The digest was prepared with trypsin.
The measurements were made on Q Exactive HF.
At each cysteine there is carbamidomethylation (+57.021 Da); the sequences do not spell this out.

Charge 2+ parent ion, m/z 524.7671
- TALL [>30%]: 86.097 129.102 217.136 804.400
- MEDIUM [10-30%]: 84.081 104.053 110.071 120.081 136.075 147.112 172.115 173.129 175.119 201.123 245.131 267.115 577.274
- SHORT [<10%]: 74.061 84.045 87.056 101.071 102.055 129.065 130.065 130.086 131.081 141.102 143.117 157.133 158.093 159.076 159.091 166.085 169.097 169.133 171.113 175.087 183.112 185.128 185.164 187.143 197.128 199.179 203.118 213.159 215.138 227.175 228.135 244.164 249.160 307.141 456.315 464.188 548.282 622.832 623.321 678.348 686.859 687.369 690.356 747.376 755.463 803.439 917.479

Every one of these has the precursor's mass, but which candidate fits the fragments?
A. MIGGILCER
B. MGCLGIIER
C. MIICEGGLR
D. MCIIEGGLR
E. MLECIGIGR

Answer A: MIGGILCER.

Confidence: almost certain
Peak annotations: immonium L/I at 86.10; a2 at 217.14; y7 at 804.40; immonium M at 104.05; y1 at 175.12; y4 at 577.27; b2 at 245.13; immonium E-18 at 84.05; IG internal at 171.11; immonium E at 102.06; IL-28 internal at 199.18; y6 at 747.38; y8 at 917.48; IG-28 internal at 143.12; IGG internal at 228.14; y1-17 at 158.09; y5 at 690.36; y3 at 464.19; IL internal at 227.18